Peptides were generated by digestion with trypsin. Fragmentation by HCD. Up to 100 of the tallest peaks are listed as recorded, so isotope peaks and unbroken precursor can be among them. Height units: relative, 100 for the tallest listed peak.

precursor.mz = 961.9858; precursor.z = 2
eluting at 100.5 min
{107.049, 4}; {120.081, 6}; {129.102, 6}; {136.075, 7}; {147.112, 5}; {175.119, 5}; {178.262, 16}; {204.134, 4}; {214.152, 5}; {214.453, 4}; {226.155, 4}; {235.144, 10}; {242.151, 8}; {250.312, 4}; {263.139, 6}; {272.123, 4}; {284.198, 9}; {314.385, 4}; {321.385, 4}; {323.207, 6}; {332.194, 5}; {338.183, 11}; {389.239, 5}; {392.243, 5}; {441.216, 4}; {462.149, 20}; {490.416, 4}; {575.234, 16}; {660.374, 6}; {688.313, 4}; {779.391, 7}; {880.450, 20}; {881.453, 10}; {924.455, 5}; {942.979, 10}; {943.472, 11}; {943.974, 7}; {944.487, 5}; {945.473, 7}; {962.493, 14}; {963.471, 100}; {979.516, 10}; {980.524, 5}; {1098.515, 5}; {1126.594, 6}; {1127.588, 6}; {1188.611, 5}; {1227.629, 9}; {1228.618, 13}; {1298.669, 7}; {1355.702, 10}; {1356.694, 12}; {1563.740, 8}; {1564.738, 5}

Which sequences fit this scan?
VYTGFGATFVGYSLQGAGK
Estimated probability: 99%

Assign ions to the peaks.
120.081 (immonium F), 129.102 (y1-H2O), 136.075 (immonium Y), 147.112 (y1), 204.134 (y2), 235.144 (a2), 263.139 (b2), 332.194 (y4), 660.374 (y7), 880.450 (y9), 881.453 (y9 M+1), 979.516 (y10), 980.524 (y10 M+1), 1126.594 (y11), 1127.588 (y11 M+1), 1227.629 (y12), 1298.669 (y13), 1355.702 (y14), 1356.694 (y14 M+1)

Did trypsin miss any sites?
Missed cleavages: none.

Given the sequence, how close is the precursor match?
The calculated m/z comes out at 961.9860, for an error of -0.2 ppm.

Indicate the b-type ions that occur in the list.
b2.